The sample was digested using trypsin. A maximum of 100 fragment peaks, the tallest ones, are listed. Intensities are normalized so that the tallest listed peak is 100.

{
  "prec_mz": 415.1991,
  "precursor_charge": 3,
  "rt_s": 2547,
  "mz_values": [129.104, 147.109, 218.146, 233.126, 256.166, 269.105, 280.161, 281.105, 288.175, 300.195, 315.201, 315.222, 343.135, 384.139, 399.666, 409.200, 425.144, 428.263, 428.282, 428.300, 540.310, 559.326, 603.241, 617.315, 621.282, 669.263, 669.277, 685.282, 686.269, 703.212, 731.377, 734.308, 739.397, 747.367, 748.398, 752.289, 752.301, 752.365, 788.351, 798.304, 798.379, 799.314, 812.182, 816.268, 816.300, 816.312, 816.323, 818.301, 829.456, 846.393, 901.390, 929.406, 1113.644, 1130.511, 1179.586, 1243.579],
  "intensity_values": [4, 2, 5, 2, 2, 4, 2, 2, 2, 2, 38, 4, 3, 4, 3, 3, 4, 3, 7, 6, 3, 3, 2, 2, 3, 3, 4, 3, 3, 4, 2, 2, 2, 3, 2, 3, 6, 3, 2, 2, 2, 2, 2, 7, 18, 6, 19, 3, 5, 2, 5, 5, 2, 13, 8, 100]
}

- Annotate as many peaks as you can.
    218.146 y2 +AK
  315.201 y3 +P
  428.282 y4 +L
  559.326 y5 +M
  731.377 y7 +GD
  846.393 y8 +D
  1130.511 y10 +M[Oxidation]H
  343.135 b6++
  816.300 b7 +M
  752.301 b7-CH4SO
  798.304 b7-H2O
  409.200 p-H2O+++
  1243.579 p
  425.144 int HDGD

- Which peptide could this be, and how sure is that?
  LM[Oxidation]HDGDMLPAK
Confidence: 95%

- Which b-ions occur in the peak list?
  b6 and b7.